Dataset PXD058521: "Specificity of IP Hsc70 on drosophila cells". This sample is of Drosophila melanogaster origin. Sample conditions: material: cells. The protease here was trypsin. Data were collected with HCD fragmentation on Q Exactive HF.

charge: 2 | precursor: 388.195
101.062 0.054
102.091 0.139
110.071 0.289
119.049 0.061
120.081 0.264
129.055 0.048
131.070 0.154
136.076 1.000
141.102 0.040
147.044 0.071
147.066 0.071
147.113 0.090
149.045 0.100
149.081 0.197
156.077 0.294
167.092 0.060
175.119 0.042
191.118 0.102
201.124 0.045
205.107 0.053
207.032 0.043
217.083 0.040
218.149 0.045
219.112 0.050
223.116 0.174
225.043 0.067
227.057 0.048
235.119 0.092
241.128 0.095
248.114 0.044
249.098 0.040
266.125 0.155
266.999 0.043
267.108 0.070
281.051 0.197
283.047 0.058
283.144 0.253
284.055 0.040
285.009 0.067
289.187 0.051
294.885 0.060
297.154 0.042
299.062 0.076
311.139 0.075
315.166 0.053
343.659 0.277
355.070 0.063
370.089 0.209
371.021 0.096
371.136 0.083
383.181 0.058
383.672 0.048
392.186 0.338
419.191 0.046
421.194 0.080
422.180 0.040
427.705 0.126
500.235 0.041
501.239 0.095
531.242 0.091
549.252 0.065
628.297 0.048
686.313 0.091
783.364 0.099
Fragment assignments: no assignments
Best candidate: unassigned
Precursor neutral mass: 774.375 Da